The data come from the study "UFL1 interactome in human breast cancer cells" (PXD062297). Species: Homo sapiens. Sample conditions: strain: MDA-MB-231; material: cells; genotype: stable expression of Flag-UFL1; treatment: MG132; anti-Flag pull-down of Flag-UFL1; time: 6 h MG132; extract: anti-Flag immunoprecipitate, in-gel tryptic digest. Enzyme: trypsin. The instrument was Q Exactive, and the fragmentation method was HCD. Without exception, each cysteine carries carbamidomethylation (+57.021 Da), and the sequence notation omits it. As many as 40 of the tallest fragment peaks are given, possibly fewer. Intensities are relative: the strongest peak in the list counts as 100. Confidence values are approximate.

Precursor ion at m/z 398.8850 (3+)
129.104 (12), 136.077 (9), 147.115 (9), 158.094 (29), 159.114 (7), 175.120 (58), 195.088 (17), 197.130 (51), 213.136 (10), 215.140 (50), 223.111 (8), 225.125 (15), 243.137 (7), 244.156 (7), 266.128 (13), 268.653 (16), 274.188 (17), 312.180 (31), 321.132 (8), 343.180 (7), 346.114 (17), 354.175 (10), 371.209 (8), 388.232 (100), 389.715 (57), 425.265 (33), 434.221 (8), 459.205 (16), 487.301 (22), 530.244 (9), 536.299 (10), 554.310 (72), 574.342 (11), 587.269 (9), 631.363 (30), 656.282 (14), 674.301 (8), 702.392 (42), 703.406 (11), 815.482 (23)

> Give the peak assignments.
175.120,y1 +R
274.188,y2 +V
388.232,y3 +N
487.301,y4 +V
244.156,y4^2
574.342,y5 +S
631.363,y6 +G
702.392,y7 +A
815.482,y8 +I
371.209,y3-NH3
343.180,y7-NH3^2
158.094,a2
266.128,AGH internal

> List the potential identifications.
NAGHIAGSVNVR
Conf.: 0.99

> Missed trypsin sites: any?
Zero.